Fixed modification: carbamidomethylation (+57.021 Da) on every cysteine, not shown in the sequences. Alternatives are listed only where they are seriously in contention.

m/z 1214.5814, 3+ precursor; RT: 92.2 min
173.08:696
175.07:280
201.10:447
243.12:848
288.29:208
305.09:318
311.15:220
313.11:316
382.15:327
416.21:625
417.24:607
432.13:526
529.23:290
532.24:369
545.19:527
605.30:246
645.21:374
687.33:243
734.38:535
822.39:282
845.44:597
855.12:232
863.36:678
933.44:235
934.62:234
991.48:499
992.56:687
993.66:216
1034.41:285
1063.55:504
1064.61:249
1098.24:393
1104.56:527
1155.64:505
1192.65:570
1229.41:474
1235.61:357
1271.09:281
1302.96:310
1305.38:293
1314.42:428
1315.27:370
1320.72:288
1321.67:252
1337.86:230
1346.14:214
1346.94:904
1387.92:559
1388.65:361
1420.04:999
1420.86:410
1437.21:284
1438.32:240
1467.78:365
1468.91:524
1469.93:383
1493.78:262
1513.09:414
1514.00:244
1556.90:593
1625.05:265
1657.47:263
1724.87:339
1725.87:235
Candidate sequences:
- TVEGGSSSVFSM[+15.9949]FDQTQIQEFKEAFTVIDQNR, fairly confident
Molecular formula: C158H241N41O56S | Intensity explained: 45% | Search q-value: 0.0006 | Protein: Myosin regulatory light chain 11 (MYL11, Q96A32) | Position in protein: 10-41 | Measured neutral mass: 3640.722 Da
Fragment matches: 173.08 a2; 175.07 y1; 201.10 b2; 417.24 y3; 532.24 y4; 645.21 y5; 687.33 b8-H2O; 734.38 y12^2; 845.44 y7; 933.44 b10-H2O; 992.56 y8; 993.66 y8 M+1; 1034.41 y17^2; 1063.55 y9; 1064.61 y9 M+1; 1098.24 y18^2; 1155.64 y19^2; 1192.65 y10; 1229.41 y20^2; 1302.96 y21^2; 1320.72 y11; 1321.67 y11 M+1; 1346.14 y22^2; 1420.04 y23^2; 1467.78 y12; 1513.09 y25^2; 1724.87 y14; 1725.87 y14 M+1

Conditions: The biological source of the sample is Homo sapiens. Conditions of this sample: material: skeletal muscle biopsy; clinical group: healthy (no neuromuscular disorder); extract: whole tissue protein lysate, tryptic digest. The protease here was trypsin. The measurements used Orbitrap Fusion Lumos as the mass spectrometer and HCD for fragmentation. Fragment m/z values are accurate only to about 0.5.